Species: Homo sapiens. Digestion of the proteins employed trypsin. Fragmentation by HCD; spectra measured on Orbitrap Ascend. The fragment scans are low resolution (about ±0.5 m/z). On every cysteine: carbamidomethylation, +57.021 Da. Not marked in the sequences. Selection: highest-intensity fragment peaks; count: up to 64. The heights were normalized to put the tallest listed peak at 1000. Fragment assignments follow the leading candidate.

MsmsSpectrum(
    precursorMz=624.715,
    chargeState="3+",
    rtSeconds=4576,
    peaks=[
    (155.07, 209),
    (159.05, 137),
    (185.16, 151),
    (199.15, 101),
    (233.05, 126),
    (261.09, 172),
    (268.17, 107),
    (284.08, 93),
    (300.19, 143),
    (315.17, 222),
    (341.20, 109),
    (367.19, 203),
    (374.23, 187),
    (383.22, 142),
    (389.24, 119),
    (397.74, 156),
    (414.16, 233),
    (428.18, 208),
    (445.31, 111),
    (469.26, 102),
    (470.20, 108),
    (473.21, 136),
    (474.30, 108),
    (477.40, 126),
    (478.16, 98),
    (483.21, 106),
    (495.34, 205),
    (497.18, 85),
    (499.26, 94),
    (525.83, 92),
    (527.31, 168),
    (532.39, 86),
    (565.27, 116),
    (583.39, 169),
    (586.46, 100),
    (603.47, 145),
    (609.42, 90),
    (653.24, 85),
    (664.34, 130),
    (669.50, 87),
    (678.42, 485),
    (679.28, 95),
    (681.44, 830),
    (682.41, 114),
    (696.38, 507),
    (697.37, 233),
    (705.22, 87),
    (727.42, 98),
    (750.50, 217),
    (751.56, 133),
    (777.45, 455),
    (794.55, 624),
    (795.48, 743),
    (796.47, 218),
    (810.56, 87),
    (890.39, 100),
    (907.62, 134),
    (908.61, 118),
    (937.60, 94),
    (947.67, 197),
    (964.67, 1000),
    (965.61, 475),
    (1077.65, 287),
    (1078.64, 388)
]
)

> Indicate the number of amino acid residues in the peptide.
Its length is 16 residues.

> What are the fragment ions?
155.07 is y1 | 268.17 is y2 | 341.20 is y5(2+) | 367.19 is y3 | 483.21 is b9(2+) or y8(2+) | 495.34 is y4 | 565.27 is b5-H2O | 583.39 is b5 | 678.42 is b6-H2O | 679.28 is b6-H2O M+1 | 681.44 is y5 | 682.41 is y5 M+1 | 696.38 is b6 | 697.37 is b6 M+1 | 727.42 is y12(2+) | 777.45 is b7-H2O or y6-NH3 | 794.55 is y6 | 795.48 is b7 | 796.47 is b7 M+1 | 907.62 is y7 | 964.67 is y8 | 1077.65 is y9 | 1078.64 is b10

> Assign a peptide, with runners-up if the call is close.
EGK[+8.0142]PYLVLGLLWQVIK[+8.0142]
P(correct): 0.99

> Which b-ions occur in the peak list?
b5, b6, b7 and b10.

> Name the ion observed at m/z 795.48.
m/z 795.48 is labelled b7, which refers to the first 7 residues (EGKPYLV), charge 1+.

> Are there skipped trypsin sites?
The peptide contains none.

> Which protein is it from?
Plastin-2 (LCP1, P13796), residues 218 to 233.